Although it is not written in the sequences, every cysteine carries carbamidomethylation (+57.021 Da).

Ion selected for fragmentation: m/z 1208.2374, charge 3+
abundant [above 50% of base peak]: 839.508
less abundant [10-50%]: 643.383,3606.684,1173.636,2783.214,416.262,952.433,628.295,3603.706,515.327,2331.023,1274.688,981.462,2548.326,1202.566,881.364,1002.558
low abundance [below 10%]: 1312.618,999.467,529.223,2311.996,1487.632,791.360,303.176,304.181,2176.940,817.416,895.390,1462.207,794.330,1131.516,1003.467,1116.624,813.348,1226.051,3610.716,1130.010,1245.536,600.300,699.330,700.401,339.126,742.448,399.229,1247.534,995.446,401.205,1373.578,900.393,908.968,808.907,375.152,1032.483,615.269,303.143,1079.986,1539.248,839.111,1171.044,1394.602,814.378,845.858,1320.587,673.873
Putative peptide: no reliable match
Measured neutral mass: 3621.690 Da

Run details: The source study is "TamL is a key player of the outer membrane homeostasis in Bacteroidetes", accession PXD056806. Source organism: Flavobacterium johnsoniae. Experimental condition: medium: CYE medium. Protease: trypsin. The experiment used timsTOF Pro as its mass spectrometer.